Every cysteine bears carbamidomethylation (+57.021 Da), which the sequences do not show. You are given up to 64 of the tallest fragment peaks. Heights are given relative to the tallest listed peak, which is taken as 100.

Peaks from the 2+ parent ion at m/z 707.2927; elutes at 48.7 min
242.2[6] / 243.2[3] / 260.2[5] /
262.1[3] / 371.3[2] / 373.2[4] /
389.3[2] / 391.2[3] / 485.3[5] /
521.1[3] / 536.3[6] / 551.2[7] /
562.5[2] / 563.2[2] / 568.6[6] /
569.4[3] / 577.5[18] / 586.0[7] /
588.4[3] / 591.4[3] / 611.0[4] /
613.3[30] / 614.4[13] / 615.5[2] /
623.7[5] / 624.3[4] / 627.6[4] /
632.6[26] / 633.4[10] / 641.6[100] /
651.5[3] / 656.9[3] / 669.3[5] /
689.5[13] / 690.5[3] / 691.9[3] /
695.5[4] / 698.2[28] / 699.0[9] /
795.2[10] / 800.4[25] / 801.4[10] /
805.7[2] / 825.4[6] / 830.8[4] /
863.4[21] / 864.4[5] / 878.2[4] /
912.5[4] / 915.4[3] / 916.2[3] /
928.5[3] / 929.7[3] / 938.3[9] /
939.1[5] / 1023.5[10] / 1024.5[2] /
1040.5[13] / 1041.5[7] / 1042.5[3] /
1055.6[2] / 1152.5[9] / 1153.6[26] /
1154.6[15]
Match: TCECPDDFRTL
How sure: very strong, 99%
Elemental formula: C57H88N16O22S2 | Precursor error: +0.6 ppm | Intensity explained: 36% | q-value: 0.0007 | Taxon: Homo sapiens | Neutral mass: 1412.571 Da | Order not fixed by the main ion series: T1-C2, P5-D7, R9-T10
Matched peaks: 641.6 = b10 2+, 698.2 = precursor-H2O 2+, 863.4 = y7, 1023.5 = y8, 1152.5 = y9, 551.2 = b4, 536.3 = y4, 864.4 = y7 iso1, 373.2 = b3-H2O, 878.2 = b7, 391.2 = b3, 262.1 = b2, 1024.5 = y8 iso1, 389.3 = y3, 371.3 = y3-H2O

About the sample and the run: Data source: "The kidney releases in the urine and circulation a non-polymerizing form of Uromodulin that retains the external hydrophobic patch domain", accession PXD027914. The analysed material came from Homo sapiens. Sample details: method: Orbitrap Fusion Lumos, chymotrypsin digest, CID. The protein sample was treated with chymotrypsin for digestion. Peptide fragmentation: CID. Low-resolution MS/MS; allow 0.5 m/z on fragment masses.